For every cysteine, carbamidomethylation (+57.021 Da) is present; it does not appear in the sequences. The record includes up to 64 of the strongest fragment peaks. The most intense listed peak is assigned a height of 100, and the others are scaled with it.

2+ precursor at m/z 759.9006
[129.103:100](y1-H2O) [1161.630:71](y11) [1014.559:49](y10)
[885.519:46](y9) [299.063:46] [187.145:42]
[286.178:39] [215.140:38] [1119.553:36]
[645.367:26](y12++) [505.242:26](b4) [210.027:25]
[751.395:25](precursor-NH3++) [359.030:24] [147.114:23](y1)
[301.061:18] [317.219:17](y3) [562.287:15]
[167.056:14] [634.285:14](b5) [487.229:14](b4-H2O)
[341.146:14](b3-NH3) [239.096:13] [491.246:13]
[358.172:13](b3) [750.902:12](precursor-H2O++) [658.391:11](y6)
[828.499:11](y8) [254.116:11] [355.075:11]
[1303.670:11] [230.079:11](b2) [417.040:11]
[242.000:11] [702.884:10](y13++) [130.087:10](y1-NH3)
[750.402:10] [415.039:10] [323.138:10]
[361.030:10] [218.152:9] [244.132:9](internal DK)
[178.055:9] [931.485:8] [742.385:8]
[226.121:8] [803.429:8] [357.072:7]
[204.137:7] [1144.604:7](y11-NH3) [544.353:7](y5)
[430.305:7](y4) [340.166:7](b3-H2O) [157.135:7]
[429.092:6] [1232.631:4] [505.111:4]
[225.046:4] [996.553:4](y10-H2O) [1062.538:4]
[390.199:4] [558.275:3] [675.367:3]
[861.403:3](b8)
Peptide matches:
  NDKFEGGINNLGLK (firm)
Calculated mass: 1517.7838 Da
Cleavages seen: 11 of 13
Precursor neutral mass: 1517.787 Da
Another precursor seems to contribute: TIAIGMQQIATGDAK [z=2] - b2 215.140, y2 218.152, b3 286.178, y4 390.199, y5 491.246, y6 562.287, y7 675.367, y8 803.429, y9 931.485, y11 1119.553, y12 1232.631, y13 1303.670

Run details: Cleavage enzyme: trypsin. Tandem mass spectra were obtained on Q Exactive.